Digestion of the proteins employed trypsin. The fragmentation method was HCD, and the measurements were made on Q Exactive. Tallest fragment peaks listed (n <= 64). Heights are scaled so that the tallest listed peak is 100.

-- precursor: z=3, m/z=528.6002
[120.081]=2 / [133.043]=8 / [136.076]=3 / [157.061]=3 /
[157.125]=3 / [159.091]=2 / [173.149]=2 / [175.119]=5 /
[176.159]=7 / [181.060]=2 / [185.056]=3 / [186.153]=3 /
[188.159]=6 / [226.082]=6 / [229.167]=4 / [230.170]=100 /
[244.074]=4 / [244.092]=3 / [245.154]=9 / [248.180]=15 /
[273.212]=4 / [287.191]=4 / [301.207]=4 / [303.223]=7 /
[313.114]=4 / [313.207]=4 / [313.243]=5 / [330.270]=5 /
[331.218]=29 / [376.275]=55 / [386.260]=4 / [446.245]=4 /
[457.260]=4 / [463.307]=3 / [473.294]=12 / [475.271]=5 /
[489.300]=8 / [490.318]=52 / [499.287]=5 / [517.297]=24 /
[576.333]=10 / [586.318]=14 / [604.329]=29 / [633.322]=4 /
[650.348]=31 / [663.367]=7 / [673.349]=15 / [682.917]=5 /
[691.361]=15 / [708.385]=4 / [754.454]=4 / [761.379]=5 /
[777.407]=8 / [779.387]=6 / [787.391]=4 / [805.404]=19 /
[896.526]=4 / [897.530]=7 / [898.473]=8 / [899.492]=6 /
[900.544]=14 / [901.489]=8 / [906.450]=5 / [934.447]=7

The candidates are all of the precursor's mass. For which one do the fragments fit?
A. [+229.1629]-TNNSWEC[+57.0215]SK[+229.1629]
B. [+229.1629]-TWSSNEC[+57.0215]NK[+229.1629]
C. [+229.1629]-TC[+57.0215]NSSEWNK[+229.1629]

B, [+229.1629]-TWSSNEC[+57.0215]NK[+229.1629].

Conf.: near certain
Annotated peaks: 230.170 is whole tag, 376.275 is y1, 490.318 is y2, 650.348 is y3, 604.329 is b3, 331.218 is b1, 517.297 is b2, 805.404 is b5, 691.361 is b4, 673.349 is b4-H2O, 586.318 is b3-H2O, 473.294 is y2-NH3, 576.333 is a3, 133.043 is imm(C(cam)), 777.407 is a5, 489.300 is a2, 663.367 is a4, 934.447 is b6, 303.223 is a1, 226.082 is NE-H2O internal, 779.387 is y4, 499.287 is b2-H2O, 906.450 is a6, 761.379 is y4-H2O, 787.391 is b5-H2O, 633.322 is y3-NH3, 244.092 is NE internal, 159.091 is imm(W)